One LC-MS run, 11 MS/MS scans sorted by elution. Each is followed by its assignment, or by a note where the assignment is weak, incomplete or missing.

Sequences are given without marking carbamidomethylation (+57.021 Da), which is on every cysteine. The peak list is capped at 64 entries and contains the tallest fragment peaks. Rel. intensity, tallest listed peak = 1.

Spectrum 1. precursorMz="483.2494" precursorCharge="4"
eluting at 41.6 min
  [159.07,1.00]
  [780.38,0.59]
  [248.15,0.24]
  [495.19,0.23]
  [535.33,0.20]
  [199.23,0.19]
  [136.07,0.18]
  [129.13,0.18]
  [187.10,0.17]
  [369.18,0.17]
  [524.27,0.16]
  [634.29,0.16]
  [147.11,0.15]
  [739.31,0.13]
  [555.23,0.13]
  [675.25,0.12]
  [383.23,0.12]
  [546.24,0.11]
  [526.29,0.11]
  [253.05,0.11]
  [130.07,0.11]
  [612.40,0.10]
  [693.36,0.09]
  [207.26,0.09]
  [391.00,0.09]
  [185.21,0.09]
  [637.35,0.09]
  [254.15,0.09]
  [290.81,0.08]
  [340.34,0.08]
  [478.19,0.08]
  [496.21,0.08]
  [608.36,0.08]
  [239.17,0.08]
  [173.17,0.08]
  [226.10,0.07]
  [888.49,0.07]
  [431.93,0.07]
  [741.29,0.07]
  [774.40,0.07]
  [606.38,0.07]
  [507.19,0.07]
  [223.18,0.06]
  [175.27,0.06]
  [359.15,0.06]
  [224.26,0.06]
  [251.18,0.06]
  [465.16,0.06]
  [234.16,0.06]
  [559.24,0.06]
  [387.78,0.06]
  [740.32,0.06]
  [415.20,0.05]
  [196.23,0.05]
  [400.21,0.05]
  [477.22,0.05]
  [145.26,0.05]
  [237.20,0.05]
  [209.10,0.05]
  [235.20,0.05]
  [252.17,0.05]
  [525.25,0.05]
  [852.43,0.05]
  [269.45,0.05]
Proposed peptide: NKDHLVTAYNHLFETK
Chance of being right: 99%
Protein match: Peptidyl-prolyl cis-trans isomerase FKBP3 (FKBP3, Q00688)
Ion assignments:
- y1-18, 129.13
- imm(Y), 136.07
- y1, 147.11
- b2-17, 226.10
- y2, 248.15
- y3-18, 359.15
- b4-18, 477.22
- b4-17, 478.19
- b4, 495.19
- b4 iso1, 496.21
- y4, 524.27
- y4 iso1, 525.25
- y8^2, 526.29
- b5, 608.36
- y10^2, 612.40
- y5, 637.35
- y6, 774.40
- a7, 780.38
- y7, 888.49

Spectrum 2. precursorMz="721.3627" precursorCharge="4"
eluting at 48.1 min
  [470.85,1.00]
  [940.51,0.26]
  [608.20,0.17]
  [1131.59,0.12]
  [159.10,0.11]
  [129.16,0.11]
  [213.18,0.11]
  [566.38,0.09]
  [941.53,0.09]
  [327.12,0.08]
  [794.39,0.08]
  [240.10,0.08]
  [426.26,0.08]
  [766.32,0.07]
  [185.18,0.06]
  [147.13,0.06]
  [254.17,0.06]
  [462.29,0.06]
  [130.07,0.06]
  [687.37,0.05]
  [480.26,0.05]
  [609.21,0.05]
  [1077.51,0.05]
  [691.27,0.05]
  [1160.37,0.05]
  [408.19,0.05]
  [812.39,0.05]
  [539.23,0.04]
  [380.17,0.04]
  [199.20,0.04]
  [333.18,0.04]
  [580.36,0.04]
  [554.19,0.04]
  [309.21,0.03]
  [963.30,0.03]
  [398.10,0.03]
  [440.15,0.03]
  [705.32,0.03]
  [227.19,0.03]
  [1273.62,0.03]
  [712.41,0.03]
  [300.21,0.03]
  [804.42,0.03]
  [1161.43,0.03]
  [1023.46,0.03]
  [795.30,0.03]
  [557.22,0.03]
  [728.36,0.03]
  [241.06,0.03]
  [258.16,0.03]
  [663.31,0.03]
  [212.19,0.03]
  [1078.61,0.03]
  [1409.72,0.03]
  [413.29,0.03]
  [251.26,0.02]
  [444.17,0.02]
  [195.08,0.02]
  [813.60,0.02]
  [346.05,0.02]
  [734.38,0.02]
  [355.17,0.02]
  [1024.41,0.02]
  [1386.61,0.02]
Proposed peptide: EQSVLLLHACAHNPTGVDPRPEQWK
Chance of being right: 90%
Protein match: Aspartate aminotransferase, mitochondrial (GOT2, P00505)
Ion assignments:
- y1-18, 129.16
- y1, 147.13
- imm(W), 159.10
- b2-18, 240.10
- b2, 258.16
- b3-18, 327.12
- y2, 333.18
- b4-18, 426.26
- y12^3 or y7^2, 470.85
- b5-18, 539.23
- b5, 557.22
- y5, 687.37
- y12^2, 705.32
- y7, 940.51
- y7 iso1, 941.53
- y12, 1409.72

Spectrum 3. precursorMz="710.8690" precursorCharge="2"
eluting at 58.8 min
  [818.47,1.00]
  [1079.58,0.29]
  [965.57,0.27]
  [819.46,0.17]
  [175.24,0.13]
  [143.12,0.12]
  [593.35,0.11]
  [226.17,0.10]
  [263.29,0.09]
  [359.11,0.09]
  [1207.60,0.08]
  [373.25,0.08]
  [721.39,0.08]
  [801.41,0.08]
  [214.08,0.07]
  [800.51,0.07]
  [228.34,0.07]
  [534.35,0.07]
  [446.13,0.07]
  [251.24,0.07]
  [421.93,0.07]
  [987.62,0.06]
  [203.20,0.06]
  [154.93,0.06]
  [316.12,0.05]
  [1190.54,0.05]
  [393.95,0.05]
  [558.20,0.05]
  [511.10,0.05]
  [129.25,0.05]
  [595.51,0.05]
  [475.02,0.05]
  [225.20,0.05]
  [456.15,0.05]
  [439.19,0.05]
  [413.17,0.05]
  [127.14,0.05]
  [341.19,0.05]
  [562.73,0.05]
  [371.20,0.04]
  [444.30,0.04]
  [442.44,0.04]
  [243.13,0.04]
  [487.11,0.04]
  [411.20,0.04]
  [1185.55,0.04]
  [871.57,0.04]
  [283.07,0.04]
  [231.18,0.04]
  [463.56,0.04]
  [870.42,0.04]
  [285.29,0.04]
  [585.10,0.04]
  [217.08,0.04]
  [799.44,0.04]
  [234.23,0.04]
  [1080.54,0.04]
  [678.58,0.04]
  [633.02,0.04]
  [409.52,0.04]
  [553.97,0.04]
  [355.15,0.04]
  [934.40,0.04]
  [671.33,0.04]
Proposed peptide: GGVQNFPQFSALR
Chance of being right: 99%
Protein match: E3 ubiquitin-protein ligase HUWE1 (HUWE1, Q7Z6Z7)
Ion assignments:
- y1, 175.24
- b3, 214.08
- y3-18, 341.19
- y3, 359.11
- b5-17, 439.19
- y4, 446.13
- b5, 456.15
- y5, 593.35
- y6, 721.39
- y7-17, 801.41
- y7, 818.47
- y7 iso1, 819.46
- y8, 965.57
- y9, 1079.58
- y9 iso1, 1080.54
- y10-17, 1190.54
- y10, 1207.60

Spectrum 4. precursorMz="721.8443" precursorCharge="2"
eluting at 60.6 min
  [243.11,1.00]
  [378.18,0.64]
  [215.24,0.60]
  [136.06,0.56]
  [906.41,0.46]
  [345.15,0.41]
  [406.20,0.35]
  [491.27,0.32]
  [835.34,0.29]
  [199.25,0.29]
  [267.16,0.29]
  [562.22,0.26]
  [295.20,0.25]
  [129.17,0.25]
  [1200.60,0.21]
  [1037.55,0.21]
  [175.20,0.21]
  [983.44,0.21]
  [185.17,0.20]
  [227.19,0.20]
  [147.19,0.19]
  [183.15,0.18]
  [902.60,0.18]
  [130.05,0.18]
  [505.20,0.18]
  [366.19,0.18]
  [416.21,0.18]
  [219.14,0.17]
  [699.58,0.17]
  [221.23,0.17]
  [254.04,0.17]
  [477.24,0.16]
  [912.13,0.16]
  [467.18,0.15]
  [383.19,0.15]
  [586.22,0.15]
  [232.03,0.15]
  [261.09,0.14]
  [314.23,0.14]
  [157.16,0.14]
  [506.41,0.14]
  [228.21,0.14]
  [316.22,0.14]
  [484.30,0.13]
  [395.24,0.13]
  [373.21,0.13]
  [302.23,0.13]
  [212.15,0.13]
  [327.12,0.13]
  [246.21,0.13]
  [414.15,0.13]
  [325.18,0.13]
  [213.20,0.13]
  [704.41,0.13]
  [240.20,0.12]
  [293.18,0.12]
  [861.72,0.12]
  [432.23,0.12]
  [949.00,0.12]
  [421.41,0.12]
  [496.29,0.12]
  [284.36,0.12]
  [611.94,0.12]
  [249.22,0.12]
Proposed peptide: LEYMAICALCAK
Chance of being right: 99%
Protein match: Sister chromatid cohesion protein PDS5 homolog B (PDS5B, Q9NTI5)
Ion assignments:
- y1-18, 129.17
- imm(Y), 136.06
- y1, 147.19
- a2, 215.24
- b2, 243.11
- y3 or a3, 378.18
- b3, 406.20
- y4, 491.27
- y5, 562.22
- y7, 835.34
- y8, 906.41
- y9, 1037.55
- y10, 1200.60

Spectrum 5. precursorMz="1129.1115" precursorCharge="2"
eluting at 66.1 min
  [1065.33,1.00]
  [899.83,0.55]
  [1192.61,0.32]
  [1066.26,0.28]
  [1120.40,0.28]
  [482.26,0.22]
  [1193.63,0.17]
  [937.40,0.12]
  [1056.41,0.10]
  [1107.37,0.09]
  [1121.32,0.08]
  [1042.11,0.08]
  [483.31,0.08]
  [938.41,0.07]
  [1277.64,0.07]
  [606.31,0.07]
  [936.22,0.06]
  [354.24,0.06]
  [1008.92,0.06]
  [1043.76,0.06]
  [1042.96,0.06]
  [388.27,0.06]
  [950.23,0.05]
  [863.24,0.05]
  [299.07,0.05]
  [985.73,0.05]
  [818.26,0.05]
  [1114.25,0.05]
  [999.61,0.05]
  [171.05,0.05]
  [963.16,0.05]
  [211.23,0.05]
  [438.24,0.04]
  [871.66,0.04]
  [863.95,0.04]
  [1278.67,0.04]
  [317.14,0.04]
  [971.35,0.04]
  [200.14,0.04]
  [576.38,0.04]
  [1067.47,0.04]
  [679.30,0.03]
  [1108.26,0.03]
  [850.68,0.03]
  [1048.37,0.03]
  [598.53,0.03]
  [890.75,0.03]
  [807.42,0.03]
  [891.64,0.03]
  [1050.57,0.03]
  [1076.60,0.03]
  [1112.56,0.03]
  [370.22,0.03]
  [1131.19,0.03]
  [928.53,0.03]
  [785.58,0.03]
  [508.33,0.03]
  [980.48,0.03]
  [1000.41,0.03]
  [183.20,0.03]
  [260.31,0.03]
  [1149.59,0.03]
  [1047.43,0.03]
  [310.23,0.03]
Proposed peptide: STQAPLIIRPDSGNPLDTVLK with a sodium ion in place of a proton (+21.982 Da) (unlocalised)
Chance of being right: 90%
Protein match: Nicotinamide phosphoribosyltransferase (NAMPT, P43490)
Ion assignments:
- b2-18, 171.05
- y2, 260.31
- b3-18, 299.07
- b3, 317.14
- b4-18, 370.22
- b4, 388.27
- b17^2, 899.83
- b9, 980.48
- b20^2, 1056.41
- y10, 1065.33
- y10 iso1, 1066.26
- prec-18^2, 1120.40
- b11, 1192.61
- b11 iso1, 1193.63
- y12, 1277.64
- y12 iso1, 1278.67

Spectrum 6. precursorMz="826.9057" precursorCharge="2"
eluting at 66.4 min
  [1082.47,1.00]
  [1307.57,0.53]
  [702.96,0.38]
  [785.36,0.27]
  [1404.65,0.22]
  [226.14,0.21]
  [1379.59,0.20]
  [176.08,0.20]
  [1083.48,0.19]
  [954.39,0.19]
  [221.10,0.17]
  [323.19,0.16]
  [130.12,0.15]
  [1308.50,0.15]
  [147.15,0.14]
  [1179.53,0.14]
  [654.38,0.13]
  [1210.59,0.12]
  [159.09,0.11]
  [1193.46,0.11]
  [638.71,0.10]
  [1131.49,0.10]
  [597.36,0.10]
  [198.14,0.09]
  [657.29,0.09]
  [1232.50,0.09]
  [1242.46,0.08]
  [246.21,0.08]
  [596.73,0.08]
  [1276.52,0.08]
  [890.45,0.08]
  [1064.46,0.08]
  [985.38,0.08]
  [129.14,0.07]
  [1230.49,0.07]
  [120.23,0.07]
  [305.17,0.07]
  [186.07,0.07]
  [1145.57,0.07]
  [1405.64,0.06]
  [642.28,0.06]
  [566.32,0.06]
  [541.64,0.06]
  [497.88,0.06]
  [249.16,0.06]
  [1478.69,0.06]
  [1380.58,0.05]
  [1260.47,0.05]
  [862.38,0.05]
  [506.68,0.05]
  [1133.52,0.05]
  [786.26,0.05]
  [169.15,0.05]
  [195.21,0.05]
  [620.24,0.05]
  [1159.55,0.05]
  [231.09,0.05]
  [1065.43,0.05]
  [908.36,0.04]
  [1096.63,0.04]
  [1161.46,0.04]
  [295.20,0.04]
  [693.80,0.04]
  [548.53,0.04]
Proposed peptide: FTPPQPAEPWSFVK with a sodium ion in place of a proton (+21.982 Da) (unlocalised)
Chance of being right: 90%
Protein match: Liver carboxylesterase 1 (CES1, P23141)
Ion assignments:
- y1-18, 129.14
- y1-17, 130.12
- y1, 147.15
- imm(W), 159.09
- a2, 221.10
- b2-18, 231.09
- y2, 246.21
- b2, 249.16
- y9^2, 541.64
- y10-18^2, 596.73
- y11^2, 654.38
- y12-18^2, 693.80
- y12^2, 702.96
- a8, 862.38
- b8, 890.45
- y8, 985.38
- y9-18, 1064.46
- y9, 1082.47
- y9 iso1, 1083.48
- a10, 1145.57
- y10-17, 1193.46
- y10, 1210.59
- a11, 1232.50
- b11-18, 1242.46
- b11, 1260.47
- y11, 1307.57
- y11 iso1, 1308.50
- a12, 1379.59
- y12, 1404.65
- y12 iso1, 1405.64
- a13, 1478.69

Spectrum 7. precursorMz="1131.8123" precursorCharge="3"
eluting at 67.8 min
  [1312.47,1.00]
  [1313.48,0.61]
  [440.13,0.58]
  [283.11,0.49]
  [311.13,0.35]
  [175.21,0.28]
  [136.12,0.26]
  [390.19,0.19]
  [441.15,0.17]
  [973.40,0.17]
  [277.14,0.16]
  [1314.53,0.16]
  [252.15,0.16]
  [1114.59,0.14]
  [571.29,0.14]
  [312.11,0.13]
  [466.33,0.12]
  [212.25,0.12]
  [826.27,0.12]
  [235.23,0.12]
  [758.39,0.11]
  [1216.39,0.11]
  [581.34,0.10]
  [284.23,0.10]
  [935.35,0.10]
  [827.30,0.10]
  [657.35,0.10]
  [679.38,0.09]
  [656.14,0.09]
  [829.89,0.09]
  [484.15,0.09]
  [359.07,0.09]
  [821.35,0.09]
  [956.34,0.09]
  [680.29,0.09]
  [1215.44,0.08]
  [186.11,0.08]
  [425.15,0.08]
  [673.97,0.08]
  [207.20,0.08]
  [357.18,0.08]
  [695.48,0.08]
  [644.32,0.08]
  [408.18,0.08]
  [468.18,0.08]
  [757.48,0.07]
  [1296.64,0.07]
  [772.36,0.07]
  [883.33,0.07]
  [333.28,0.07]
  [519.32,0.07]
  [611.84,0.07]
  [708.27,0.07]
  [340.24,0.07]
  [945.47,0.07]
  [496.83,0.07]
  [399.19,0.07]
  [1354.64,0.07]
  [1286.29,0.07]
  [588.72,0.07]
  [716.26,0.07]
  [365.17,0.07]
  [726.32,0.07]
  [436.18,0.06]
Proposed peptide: YFEMIHNVDDCGFSLNHPN[+0.9840]QFFCESQR at M+1
Chance of being right: 45%
Close rivals: YFEMIHNVDDCGFSLNHPNQ[+0.9840]FFCESQR at M+1 25%; YFEMIHNVDDCGFSLNHPNQFFCESQR at M+2 10%; YFEMIHNVDDCGFSLN[+0.9840]HPNQFFCESQR at M+1 5%
Protein match: DNA primase large subunit (PRIM2, P49643)
Ion assignments (top candidate):
- imm(Y), 136.12
- y1, 175.21
- a2, 283.11
- b2, 311.13
- y5^2, 340.24
- y3, 390.19
- b3, 440.13
- b3 iso1, 441.15
- b7^2, 468.18
- y4, 519.32
- b4, 571.29
- y10^2 or y16^3, 657.35
- y5, 679.38
- b6, 821.35
- y6, 826.27
- y14^2, 883.33
- b7, 935.35
- y7-17 or y15^2, 956.34
- y7, 973.40
- y9, 1216.39
- y10, 1313.48
- y10 iso1, 1314.53

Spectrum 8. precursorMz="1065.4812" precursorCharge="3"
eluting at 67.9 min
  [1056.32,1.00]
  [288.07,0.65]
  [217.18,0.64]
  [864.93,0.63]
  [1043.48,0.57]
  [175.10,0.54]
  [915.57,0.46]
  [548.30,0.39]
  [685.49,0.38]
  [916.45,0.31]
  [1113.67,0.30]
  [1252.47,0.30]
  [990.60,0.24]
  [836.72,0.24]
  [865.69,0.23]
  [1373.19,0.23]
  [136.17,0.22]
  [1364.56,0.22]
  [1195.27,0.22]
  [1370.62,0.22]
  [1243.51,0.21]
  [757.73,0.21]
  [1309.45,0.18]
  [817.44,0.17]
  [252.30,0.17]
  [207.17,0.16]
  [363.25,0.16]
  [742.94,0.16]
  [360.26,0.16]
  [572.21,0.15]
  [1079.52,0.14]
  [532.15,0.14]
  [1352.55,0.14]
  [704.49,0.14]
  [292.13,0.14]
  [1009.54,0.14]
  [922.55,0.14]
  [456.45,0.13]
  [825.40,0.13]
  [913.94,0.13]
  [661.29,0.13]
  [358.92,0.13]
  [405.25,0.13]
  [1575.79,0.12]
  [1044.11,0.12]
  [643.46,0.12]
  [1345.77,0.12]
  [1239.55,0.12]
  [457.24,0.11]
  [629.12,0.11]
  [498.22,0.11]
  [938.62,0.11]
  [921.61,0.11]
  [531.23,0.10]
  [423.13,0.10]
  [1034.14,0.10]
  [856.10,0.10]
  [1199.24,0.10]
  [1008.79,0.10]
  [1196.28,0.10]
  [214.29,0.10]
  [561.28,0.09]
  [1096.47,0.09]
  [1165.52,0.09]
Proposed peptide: TDAYQLNYDMHNPFDICAASYRPIYR
Chance of being right: 99%
Protein match: Coatomer subunit alpha (COPA, P53621)
Ion assignments:
- imm(Y), 136.17
- y1, 175.10
- b2, 217.18
- b3, 288.07
- a4, 423.13
- y4-17, 531.23
- y4, 548.30
- b5-18, 561.28
- y10^2, 629.12
- y11^2, 685.49
- y5, 704.49
- y18^3 or y12^2, 742.94
- b14^2 or y14-18^2, 856.10
- y14^2, 864.93
- y22^3 or b23^3, 915.57
- y16^2, 990.60
- y17^2, 1056.32
- y9-17, 1079.52
- y9, 1096.47
- y18^2, 1113.67
- y19^2, 1195.27
- y10-17, 1239.55
- y20^2, 1252.47
- b11, 1352.55

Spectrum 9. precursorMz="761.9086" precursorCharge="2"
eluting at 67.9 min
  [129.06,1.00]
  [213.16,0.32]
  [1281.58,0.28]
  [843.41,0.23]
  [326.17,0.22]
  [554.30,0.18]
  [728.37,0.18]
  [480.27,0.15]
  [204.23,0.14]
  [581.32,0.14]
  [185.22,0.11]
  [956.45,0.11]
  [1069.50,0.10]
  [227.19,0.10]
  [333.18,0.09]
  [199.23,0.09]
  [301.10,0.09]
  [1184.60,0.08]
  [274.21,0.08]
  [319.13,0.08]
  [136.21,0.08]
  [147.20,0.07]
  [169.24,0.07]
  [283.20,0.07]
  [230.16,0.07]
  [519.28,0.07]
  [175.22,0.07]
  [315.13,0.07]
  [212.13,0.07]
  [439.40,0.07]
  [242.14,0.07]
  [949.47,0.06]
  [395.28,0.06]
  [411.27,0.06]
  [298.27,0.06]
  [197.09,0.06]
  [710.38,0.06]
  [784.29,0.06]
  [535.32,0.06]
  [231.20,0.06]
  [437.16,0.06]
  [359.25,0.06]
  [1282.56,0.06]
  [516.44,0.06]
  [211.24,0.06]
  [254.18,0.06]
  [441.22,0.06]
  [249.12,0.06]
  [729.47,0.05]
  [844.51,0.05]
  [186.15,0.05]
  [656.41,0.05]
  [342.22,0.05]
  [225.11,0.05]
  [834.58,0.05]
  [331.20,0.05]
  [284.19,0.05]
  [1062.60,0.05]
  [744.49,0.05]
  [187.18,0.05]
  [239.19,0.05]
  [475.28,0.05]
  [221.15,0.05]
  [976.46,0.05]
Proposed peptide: LKPDLLDFTFEGK
Chance of being right: 99%
Ion assignments:
- y1-18, 129.06
- y1, 147.20
- y2, 204.23
- b2-17, 225.11
- b2, 242.14
- y3-18, 315.13
- y3, 333.18
- b4-17, 437.16
- y4, 480.27
- y9^2, 535.32
- y5, 581.32
- y6-18, 710.38
- y6, 728.37
- y6 iso1, 729.47
- y7, 843.41
- y7 iso1, 844.51
- y8, 956.45
- y9, 1069.50
- y10, 1184.60
- y11, 1281.58
- y11 iso1, 1282.56

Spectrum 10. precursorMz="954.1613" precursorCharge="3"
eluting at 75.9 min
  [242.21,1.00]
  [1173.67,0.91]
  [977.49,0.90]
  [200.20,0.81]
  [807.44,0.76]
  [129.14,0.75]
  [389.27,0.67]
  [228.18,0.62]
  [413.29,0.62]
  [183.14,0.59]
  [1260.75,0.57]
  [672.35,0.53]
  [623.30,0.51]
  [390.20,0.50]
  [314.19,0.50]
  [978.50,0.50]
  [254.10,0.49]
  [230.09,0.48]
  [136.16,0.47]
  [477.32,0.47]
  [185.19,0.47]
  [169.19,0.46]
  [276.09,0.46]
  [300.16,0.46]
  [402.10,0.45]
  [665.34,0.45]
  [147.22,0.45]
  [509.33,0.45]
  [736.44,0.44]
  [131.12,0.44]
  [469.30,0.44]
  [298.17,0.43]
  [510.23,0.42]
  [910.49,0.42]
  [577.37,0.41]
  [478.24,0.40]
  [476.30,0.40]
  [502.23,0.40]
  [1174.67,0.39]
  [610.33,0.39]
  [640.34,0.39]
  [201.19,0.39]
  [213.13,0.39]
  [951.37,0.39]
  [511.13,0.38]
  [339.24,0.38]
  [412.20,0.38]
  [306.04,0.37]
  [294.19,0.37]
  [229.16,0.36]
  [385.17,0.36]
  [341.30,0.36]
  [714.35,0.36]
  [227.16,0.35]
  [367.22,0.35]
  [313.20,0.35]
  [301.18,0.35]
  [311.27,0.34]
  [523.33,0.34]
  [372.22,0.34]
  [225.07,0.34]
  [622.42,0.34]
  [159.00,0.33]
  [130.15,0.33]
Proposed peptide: IQCTKPDTVGSALNDSPVGLAAYILEK
Chance of being right: 90%
Protein match: Epoxide hydrolase 1 (EPHX1, P07099)
Ion assignments:
- imm(Y), 136.16
- y1, 147.22
- b2, 242.21
- y2, 276.09
- y3, 389.27
- b3, 402.10
- y4, 502.23
- y5, 665.34
- y6, 736.44
- y7, 807.44
- y9, 977.49
- y9 iso1, 978.50
- y11, 1173.67
- y11 iso1, 1174.67
- y12, 1260.75

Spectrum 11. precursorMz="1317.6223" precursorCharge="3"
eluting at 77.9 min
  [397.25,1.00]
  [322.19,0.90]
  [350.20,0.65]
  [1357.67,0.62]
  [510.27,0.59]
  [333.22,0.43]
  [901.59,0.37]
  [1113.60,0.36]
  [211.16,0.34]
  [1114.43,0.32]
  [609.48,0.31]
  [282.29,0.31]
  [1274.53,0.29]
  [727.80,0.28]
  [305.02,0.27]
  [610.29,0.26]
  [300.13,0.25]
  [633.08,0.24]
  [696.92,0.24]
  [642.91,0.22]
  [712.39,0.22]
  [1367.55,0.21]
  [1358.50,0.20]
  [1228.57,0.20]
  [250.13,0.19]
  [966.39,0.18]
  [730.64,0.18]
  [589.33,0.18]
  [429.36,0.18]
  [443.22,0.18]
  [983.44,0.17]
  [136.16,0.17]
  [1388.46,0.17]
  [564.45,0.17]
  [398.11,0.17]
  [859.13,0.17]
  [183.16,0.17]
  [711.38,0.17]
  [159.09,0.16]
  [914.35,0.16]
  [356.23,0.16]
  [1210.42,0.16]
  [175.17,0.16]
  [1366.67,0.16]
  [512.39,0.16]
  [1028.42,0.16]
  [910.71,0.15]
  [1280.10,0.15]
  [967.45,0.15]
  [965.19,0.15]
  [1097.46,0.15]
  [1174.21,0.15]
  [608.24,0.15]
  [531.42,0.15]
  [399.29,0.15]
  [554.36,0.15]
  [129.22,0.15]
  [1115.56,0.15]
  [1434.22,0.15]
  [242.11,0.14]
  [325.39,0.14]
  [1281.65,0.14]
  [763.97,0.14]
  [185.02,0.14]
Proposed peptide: WYIPLADLVFPSPEESEASPQVHPFPDHELEDMK at M+1
Chance of being right: 80%
Ion assignments:
- y1-18, 129.22
- imm(Y), 136.16
- imm(W), 159.09
- a2, 322.19
- b2, 350.20
- y7, 901.59
- y19^2, 1097.46
- y9, 1113.60
- y9 iso1, 1114.43
- b22^2, 1228.57
- y22^2, 1274.53
- y11, 1357.67
- y11 iso1, 1358.50
- y24^2, 1366.67

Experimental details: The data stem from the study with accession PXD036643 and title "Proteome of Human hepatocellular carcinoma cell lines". Sampled organism(s): Homo sapiens. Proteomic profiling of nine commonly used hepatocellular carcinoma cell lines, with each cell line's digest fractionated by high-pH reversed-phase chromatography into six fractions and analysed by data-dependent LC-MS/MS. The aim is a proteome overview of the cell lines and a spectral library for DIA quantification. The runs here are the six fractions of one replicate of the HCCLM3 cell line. Cells lysed in T-PER with sonication, FASP trypsin digestion, high-pH reversed-phase tip fractionation into six fractions; nanoLC C18 80-min gradient on Orbitrap Fusion Lumos, DDA with HCD and ion-trap MS2. Sample details: run type: fraction series; strain: HCCLM3; material: cultured cells; health: hepatocellular carcinoma; medium: DMEM with 10% fetal bovine serum; extract: whole-cell lysate tryptic peptides, high-pH reversed-phase fractionated; fraction: 6. For digestion, trypsin was used. Fragmentation | HCD. The fragment scans are low resolution (about ±0.5 m/z).